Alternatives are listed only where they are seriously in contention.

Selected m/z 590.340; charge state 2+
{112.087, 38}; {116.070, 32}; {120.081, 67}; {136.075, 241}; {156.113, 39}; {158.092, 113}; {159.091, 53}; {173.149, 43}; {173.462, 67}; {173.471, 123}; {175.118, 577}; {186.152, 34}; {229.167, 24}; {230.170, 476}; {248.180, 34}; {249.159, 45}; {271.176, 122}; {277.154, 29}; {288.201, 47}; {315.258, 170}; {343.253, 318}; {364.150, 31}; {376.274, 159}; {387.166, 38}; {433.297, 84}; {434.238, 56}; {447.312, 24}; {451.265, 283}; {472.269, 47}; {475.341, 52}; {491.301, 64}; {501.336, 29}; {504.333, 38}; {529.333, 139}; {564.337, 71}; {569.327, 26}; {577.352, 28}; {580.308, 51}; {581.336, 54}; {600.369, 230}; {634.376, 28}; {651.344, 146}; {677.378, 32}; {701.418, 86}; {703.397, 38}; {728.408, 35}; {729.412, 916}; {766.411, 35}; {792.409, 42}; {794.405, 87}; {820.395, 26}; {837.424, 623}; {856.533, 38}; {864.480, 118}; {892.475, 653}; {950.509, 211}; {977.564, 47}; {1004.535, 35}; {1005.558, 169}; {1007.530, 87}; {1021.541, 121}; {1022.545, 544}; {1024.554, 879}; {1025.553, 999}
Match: [+229.1629]-LWAEYLR, 99%
PTMs: a TMT 6/10/11-plex tag on the N-terminus
Elemental formula: C54[13C]4H87N12[15N]O13
Explained intensity: 58%
Cleavages seen: 6 of 6
Taxon: Chaetomium thermophilum
Order not shown by the fragments: none
Interpreted peaks: 112.09 = R-NH3 immonium, 136.08 = Y immonium, 158.09 = y1-NH3, 159.09 = W immonium, 175.12 = y1, 230.17 = whole tag, 249.16 = int YL-CO, 271.18 = y2-NH3, 277.15 = int YL, 288.20 = y2, 315.26 = a1, 343.25 = b1, 364.15 = int AEY, 387.17 = int WAE, 434.24 = y3-NH3, 451.27 = y3, 501.34 = a2, 529.33 = b2, 580.31 = y4, 581.34 = precursor-H2O^2+, 600.37 = b3, 651.34 = y5, 701.42 = a4, 729.41 = b4, 820.40 = y6-NH3, 837.42 = y6, 864.48 = a5, 892.48 = b5, 977.56 = a6, 1005.56 = b6

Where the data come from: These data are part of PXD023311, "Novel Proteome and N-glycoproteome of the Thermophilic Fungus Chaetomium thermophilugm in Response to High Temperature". The sample was obtained from Thermochaetoides thermophila. Mycelium ground in liquid nitrogen, phenol extraction, trypsin digestion, TMT-10plex labelling, high-pH reversed-phase fractionation; HILIC glycopeptide enrichment with PNGase F deglycosylation; nanoLC-MS/MS data-dependent acquisition on Orbitrap. The sample: strain: CGMCC 3.17990; material: mycelium; medium: CCM medium; time: 3 days growth; temperature: 30, 50 and 55 °C mixed in one TMT set; fraction: 3. enzyme=trypsin. Spectra from Q Exactive Plus, fragmentation method HCD.